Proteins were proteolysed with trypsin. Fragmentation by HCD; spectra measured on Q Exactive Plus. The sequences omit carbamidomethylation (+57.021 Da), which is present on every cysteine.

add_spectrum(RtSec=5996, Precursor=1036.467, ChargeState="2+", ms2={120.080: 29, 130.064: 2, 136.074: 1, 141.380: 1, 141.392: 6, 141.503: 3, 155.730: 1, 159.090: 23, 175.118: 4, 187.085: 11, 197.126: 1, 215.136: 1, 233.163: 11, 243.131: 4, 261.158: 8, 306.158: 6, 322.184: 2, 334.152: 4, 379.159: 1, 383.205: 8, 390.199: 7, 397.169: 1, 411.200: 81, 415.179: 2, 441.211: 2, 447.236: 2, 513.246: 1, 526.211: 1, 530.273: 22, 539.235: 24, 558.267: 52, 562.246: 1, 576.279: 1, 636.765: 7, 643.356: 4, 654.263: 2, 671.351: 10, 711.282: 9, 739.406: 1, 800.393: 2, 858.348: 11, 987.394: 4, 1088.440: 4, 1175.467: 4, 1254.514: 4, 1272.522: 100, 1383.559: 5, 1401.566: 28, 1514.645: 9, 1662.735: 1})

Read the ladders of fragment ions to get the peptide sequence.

The precursor ion (m/z 1036.467, charge 2+) has a neutral mass of 2070.919 Da.

y series, read from the C-terminus, beginning at water plus a proton (19.018):
y1 175.118: +156.100 = R
y2 322.184: +147.066 = F
y4 539.235: +217.051 = a gap that fits C(+57.02) + G (order open)
y5 654.263: +115.028 = D
y6 711.282: +57.019 = G
y7 858.348: +147.066 = F
y8 987.394: +129.046 = E
y9 1088.440: +101.046 = T
y10 1175.467: +87.027 = S
y11 1272.522: +97.055 = P
y12 1401.566: +129.044 = E
y13 1514.645: +113.079 = L/I
Last y ion to MH+: 557.28 = a gap (residues unknown)

Reading the b ions from the N-terminus, with a proton (1.007) as the start:
b? 411.200: +410.193 = a gap (residues unknown)
b? 558.267: +147.067 = F
b? 671.351: +113.084 = L/I
b? 800.393: +129.042 = E

So far the sequence reads <gap 410.193>FLEPSTEFGD<gap 217.051>FR, with masses in place of the unread parts. L = Leu or Ile.

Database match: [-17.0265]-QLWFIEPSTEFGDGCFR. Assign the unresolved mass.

410.193 Da is [-17.0265]-QLW, whose residues add up to 410.195.
217.051 Da is GC[+57.0215], whose residues add up to 217.052.
The whole peptide comes to 2070.915 Da, against 2070.919 measured.

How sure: almost certain, 99%
Fragment matches: 1272.52 is y11 | 411.20 is b3 | 558.27 is b4 | 120.08 is imm. F | 1401.57 is y12 | 539.24 is y4 | 159.09 is imm. W | 530.27 is a4 | 858.35 is y7 | 233.16 is internal FI-CO | 671.35 is b5 | 1514.65 is y13 | 711.28 is y6 | 383.21 is a3 | 261.16 is internal FI | 636.77 is y11++ | 390.20 is internal FIE | 306.16 is internal WF-CO | 1383.56 is y12-H2O | 1088.44 is y9 | 1175.47 is y10 | 1254.51 is y11-H2O | 987.39 is y8 | 643.36 is a5 | 334.15 is internal WF | 175.12 is y1 | 243.13 is internal IE | 415.18 is internal EPST | 654.26 is y5 | 322.18 is y2 | 447.24 is internal LWF | 800.39 is b6 | 576.28 is internal WFIE | 562.25 is internal PSTEF | 215.14 is internal IE-CO | 197.13 is a2